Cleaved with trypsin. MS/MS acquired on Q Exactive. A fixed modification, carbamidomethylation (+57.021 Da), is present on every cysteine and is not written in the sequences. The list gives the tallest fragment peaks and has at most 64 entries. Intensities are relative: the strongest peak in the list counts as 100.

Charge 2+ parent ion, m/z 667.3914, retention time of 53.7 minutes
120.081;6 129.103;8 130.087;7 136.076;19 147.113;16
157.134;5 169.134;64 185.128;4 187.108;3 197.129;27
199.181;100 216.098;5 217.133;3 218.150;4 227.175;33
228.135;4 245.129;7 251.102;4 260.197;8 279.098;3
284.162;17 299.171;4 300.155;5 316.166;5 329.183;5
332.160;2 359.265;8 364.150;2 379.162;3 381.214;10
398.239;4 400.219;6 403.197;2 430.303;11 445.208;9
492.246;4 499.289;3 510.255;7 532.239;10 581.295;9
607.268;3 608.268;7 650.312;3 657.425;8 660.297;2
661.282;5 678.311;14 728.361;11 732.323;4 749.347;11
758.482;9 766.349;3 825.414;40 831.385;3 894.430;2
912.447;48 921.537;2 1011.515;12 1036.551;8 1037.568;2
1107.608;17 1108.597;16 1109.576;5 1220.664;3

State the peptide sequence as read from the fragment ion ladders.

The precursor, m/z 667.3914 with charge state 2+, has neutral mass 1332.768 Da.

With water plus a proton (19.018) as the starting point, the y ladder from the C-terminus reads:
y1 147.113: +128.095 = K
y2 260.197: +113.084 = L/I
y3 359.265: +99.068 = V
y4 430.303: +71.038 = A
y6 657.425: +227.122 = a gap that could be A + R, or L/I + N, or Q + V
y7 758.482: +101.057 = T
y8 921.537: +163.055 = Y
y9 1036.551: +115.014 = D
y10 1107.608: +71.057 = A
From the last y ion up to MH+: 226.17 = maybe L/I + L/I

Result: [226.17 Da]ADYT[227.122 Da]AVLK, incomplete where a mass is shown. Leu and Ile weigh the same, so both are written L.

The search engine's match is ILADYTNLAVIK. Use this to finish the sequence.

226.17 Da is IL, whose residues add up to 226.168.
227.122 Da is NL, whose residues add up to 227.127.
The peptide's calculated mass is 1332.765 Da.

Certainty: confident, 99%
Assignments:
* 129.103 = y1-H2O
* 130.087 = y1-NH3
* 136.076 = immonium Y
* 147.113 = y1
* 199.181 = a2
* 227.175 = b2
* 260.197 = y2
* 299.171 = int. NLA
* 300.155 = int. LAD
* 329.183 = int. TNL
* 359.265 = y3
* 379.162 = int. YTN
* 398.239 = int. NLAV
* 400.219 = int. TNLA
* 430.303 = y4
* 492.246 = int. YTNL
* 657.425 = y6
* 758.482 = y7
* 921.537 = y8
* 1036.551 = y9
* 1107.608 = y10
* 1220.664 = y11